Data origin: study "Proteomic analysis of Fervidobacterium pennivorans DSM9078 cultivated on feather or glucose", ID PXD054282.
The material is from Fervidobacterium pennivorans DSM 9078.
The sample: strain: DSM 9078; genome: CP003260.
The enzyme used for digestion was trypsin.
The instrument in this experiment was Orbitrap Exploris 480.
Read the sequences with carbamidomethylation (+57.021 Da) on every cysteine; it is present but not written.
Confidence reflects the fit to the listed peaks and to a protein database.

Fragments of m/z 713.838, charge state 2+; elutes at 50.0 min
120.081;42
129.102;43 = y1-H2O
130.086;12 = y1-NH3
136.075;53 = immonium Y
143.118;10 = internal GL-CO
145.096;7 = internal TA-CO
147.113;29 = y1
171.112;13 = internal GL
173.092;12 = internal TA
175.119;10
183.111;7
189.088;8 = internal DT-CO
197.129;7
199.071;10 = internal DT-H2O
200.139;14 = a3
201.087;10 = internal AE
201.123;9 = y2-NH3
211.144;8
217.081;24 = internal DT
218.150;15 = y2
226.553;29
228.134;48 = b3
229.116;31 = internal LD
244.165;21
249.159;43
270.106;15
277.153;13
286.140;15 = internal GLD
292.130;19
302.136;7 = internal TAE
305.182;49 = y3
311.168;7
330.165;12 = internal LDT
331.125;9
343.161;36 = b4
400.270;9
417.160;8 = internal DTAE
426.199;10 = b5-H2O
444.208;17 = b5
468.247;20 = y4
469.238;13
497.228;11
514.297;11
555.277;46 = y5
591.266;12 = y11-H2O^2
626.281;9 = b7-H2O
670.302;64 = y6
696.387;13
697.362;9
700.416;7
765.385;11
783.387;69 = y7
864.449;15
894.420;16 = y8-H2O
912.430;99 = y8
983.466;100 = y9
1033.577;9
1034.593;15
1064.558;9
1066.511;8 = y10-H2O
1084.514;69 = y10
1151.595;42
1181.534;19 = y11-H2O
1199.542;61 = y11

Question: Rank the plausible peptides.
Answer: GGLDTAEIDSYSAK
P(correct): 99%